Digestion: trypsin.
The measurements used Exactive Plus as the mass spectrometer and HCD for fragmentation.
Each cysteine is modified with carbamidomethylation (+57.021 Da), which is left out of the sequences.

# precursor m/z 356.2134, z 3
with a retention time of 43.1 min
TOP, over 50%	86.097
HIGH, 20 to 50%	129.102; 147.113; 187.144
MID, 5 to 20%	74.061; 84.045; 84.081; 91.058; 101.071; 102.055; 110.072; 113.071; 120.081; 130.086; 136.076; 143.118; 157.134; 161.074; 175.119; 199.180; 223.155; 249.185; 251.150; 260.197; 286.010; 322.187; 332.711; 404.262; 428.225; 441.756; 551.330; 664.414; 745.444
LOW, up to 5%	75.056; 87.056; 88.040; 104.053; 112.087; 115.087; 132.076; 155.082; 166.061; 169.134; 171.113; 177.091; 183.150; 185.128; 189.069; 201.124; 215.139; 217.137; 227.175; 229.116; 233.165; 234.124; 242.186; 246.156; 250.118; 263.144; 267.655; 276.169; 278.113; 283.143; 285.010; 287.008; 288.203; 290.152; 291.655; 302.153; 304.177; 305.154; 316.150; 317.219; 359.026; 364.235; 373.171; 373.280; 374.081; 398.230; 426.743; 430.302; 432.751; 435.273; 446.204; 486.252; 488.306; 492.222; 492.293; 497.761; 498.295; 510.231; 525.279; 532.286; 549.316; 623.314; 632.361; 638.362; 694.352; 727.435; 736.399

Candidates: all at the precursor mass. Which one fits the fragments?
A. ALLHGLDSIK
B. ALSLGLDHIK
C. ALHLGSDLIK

C (ALHLGSDLIK).

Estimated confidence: secure, 99%
Marked peaks: 147.113 = y1; 74.061 = y1^2; 260.197 = y2; 373.280 = y3; 187.144 = y3^2; 488.306 = y4; 632.361 = y6; 745.444 = y7; 441.756 = y8^2; 498.295 = y9^2; 185.128 = b2; 322.187 = b3; 435.273 = b4; 492.293 = b5; 694.352 = b7; 129.102 = y1-H2O; 130.086 = y1-NH3; 242.186 = y2-H2O; 727.435 = y7-H2O; 432.751 = y8-H2O^2; 304.177 = b3-H2O; 157.134 = a2; 143.118 = LG-CO internal; 171.113 = LG internal; 199.180 = LI-CO internal; 201.124 = DL-CO internal; 223.155 = LH-CO internal; 227.175 = LI internal; 229.116 = DL internal; 251.150 = LH internal; 316.150 = SDL internal; 364.235 = LHL internal; 373.171 = LGSD internal; 84.081 = Imm-K-NH3; 86.097 = Imm-L/I; 88.040 = Imm-D; 110.072 = Imm-H